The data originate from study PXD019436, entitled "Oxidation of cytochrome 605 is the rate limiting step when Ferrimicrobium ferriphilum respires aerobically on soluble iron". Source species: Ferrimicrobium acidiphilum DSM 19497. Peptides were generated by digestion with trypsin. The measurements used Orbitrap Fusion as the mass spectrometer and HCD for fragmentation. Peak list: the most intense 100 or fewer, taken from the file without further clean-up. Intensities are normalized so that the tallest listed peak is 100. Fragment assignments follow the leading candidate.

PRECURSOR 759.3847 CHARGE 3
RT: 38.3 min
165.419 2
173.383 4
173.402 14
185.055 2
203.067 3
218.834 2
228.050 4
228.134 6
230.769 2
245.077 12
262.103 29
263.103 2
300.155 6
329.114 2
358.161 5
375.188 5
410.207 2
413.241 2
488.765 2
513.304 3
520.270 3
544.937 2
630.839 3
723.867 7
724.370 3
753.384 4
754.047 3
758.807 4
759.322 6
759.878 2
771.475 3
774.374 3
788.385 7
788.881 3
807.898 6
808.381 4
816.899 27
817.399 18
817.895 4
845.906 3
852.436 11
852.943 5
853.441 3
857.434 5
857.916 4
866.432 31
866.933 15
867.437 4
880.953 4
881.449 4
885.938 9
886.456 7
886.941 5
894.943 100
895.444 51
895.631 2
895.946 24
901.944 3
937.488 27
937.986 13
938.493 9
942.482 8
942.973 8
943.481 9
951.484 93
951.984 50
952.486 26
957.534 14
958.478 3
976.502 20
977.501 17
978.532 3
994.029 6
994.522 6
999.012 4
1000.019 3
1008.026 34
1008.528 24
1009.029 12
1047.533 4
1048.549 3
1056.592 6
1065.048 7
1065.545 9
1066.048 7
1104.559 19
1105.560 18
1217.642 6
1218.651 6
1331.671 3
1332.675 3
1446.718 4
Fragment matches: [(228.134, "int(NL)"), (245.077, "y2-NH3"), (262.103, "y2"), (358.161, "y3-NH3"), (375.188, "y3"), (630.839, "b10^2"), (723.867, "b12^2"), (724.370, "b12^2 iso1"), (753.384, "precursor-H2O^3"), (788.385, "b13^2"), (788.881, "b13^2 iso1"), (807.898, "b14-H2O^2"), (808.381, "b14-NH3^2"), (816.899, "b14^2"), (817.399, "b14^2 iso1"), (817.895, "b14^2 iso2"), (857.434, "b15-H2O^2"), (857.916, "b15-NH3^2"), (866.432, "b15^2"), (866.933, "b15^2 iso1"), (867.437, "b15^2 iso2"), (885.938, "b16-H2O^2"), (894.943, "b16^2"), (895.444, "b16^2 iso1"), (895.946, "b16^2 iso2"), (942.482, "b17-H2O^2"), (951.484, "b17^2"), (951.984, "b17^2 iso1"), (952.486, "b17^2 iso2"), (999.012, "b18-H2O^2"), (1008.026, "b18^2"), (1008.528, "b18^2 iso1"), (1009.029, "b18^2 iso2"), (1065.048, "b19^2"), (1065.545, "b19^2 iso1"), (1066.048, "b19^2 iso2"), (1446.718, "b12")]
Best hit: KLYDELRDNLADEGVGLINE [confident, 99%]
Mods: none
Molecular formula: C98H158N26O36
Cleavages seen: 9 of 19
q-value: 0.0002
Source protein: 4-hydroxy-tetrahydrodipicolinate synthase (dapA1, A0A0D8FWS0)
Position in protein: 287-306
Species: Ferrimicrobium acidiphilum
Precursor neutral mass: 2275.132 Da
Probable second peptide in the scan: ADILGAPVFEEVEK, charge 2, m/z 758.90; its peaks: b3 300.155, b4 413.241, y8 976.502, y9 1047.533, y10 1104.559, y11 1217.642